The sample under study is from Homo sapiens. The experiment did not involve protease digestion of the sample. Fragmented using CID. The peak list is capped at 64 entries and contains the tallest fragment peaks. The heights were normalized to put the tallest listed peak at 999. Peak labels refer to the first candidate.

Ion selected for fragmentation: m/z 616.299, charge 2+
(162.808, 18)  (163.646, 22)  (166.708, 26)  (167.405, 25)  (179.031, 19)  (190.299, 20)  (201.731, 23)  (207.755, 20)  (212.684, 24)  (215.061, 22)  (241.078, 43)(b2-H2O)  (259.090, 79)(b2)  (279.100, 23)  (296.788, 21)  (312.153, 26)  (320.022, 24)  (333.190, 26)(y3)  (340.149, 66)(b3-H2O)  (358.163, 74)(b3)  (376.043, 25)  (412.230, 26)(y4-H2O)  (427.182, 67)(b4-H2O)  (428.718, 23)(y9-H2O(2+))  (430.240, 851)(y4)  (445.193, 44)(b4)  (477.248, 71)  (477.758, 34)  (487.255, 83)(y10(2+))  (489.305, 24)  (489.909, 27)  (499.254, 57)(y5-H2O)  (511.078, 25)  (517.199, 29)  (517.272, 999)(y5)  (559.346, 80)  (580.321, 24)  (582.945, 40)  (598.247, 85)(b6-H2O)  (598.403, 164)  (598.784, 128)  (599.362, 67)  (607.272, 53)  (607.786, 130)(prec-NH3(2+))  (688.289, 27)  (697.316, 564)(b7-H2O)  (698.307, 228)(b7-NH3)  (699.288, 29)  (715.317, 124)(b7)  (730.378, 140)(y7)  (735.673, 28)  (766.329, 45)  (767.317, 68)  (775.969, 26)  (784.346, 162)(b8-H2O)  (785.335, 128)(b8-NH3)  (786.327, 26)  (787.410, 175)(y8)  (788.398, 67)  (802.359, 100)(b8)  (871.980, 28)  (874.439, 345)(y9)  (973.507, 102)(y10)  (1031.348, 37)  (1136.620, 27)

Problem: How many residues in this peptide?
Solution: 12 residues in total.

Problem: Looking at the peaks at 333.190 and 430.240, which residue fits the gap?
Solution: For a gap of 97.050, the match is proline (P), with residue mass 97.053.

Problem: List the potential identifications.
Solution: EEVSGNVSPGTR
P(correct): 99%

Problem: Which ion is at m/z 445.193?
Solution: The peak at m/z 445.193 belongs to b4, i.e. the first 4 residues (EEVS), charge 1+.

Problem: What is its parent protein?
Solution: Fibrinogen alpha chain (FGA, P02671), residues 414 to 425.